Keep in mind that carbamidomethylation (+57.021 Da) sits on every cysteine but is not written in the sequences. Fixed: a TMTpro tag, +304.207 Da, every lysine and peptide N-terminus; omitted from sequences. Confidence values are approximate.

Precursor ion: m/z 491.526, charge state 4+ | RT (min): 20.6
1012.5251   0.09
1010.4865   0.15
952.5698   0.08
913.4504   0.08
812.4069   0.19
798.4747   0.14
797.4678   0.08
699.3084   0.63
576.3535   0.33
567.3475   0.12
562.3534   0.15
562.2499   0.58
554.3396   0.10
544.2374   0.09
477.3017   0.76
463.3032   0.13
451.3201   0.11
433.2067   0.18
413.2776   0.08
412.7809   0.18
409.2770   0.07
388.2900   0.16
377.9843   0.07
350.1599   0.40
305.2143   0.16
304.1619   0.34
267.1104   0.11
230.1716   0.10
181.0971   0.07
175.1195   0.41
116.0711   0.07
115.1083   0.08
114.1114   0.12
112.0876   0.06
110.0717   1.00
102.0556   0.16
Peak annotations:
102.0556 → imm(E)
110.0717 → imm(H)
112.0876 → imm(R-NH3)
175.1195 → y1
267.1104 → internal HE
304.1619 → y2
305.2143 → cleaved tag
350.1599 → y5²⁺
412.7809 → b2²⁺
433.2067 → y3
477.3017 → b3²⁺
544.2374 → y4-H2O
562.2499 → y4
562.3534 → internal KE
567.3475 → b5-H2O²⁺
576.3535 → b5²⁺
699.3084 → y5
913.4504 → y7
1010.4865 → y8
Top candidate: SKEPTIHEEER (prob. 0.99)
Modifications: only the fixed ones
Molecular formula: C72[13C]14H141N19[15N]4O28
Matched intensity: 77%
Source protein: Voltage-dependent R-type calcium channel subunit alpha-1E (Cacna1e, Q61290)
Location: 969-979
Order not shown by the fragments: S1-K2

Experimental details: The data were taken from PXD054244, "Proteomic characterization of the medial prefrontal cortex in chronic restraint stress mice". Sample origin: Mus musculus. Experimental condition: material: medial prefrontal cortex. The peptides come from proteins digested with trypsin. The experiment used Orbitrap Fusion Lumos as its mass spectrometer.